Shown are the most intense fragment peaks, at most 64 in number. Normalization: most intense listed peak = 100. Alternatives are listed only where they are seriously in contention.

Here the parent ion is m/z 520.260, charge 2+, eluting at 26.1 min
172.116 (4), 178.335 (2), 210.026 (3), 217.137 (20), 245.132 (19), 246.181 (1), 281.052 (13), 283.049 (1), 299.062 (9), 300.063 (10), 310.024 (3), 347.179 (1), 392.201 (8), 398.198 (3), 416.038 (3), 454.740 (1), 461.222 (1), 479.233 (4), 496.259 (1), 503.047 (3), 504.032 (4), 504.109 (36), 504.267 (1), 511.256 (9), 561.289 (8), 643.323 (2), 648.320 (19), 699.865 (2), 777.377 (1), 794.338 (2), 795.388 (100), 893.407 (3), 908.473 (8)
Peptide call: MLFSGEEVK - 99%
Modifications: none | Bonds covered: 7 of 8 | Precursor neutral mass: 1038.505 Da | Order not shown by the fragments: none
Identified fragments: 246.181 = y2 +VK; 504.267 = y4 +EE; 561.289 = y5 +G; 648.320 = y6 +S; 795.388 = y7 +F; 398.198 = y7++; 908.473 = y8 +L; 454.740 = y8++; 245.132 = b2 +ML; 392.201 = b3 +F; 479.233 = b4 +S; 794.338 = b7 +GEE; 893.407 = b8 +V; 777.377 = y7-H2O; 461.222 = b4-H2O; 217.137 = a2; 511.256 = precursor-H2O++

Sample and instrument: Sample origin: Staphylococcus aureus. Sample conditions: strain: USA300 JE2; material: cells; medium: tryptic soy agar with 100 mM MgCl2; time: 24 h growth; extract: streptavidin enrichment of probe-labelled proteins. Digestion protease: trypsin. The mass spectrometer used was LTQ Orbitrap, with CID as the fragmentation method.